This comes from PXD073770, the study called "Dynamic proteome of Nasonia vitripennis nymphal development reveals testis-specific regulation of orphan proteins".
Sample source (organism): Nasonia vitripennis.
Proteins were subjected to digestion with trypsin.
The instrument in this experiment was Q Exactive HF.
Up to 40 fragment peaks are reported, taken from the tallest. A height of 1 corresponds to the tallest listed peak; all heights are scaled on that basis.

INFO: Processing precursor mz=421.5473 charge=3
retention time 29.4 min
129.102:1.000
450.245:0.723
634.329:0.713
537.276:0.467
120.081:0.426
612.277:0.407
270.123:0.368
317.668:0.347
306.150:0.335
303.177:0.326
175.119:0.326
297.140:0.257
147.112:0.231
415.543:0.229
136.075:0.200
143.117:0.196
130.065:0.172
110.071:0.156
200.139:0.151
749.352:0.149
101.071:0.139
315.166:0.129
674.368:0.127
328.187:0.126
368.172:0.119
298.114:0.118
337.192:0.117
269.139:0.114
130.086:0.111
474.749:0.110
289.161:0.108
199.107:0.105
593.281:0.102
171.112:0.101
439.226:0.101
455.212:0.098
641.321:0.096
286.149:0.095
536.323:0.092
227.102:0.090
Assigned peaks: 175.119 y1 +R, 303.177 y2 +Q, 450.245 y3 +F, 537.276 y4 +S, 269.139 y4²⁺, 634.329 y5 +P, 317.668 y5²⁺, 749.352 y6 +D, 439.226 y7²⁺ +K, 474.749 y8²⁺ +A, 286.149 y2-NH3, 298.114 b2-NH3, 368.172 b3-H2O, 612.277 b5-NH3, 306.150 b5-H2O²⁺, 101.071 a1, 415.543 parent-H2O³⁺, 200.139 internal-AK, 315.166 internal-AKD, 120.081 F immonium
Hits:
- QWAKDPSFQR [0.99]
Modified residues: none; Chemical formula: C57H83N17O16; Theoretical neutral mass: 1261.6204 Da; Matched intensity: 59%; Source protein: Alpha-1,4 glucan phosphorylase (100117812, A0A7M7H8P1); Residues: 524-533; Protein's organism: Nasonia vitripennis; Measured neutral mass: 1261.620 Da; Order not fixed by the main ion series: Q1-W2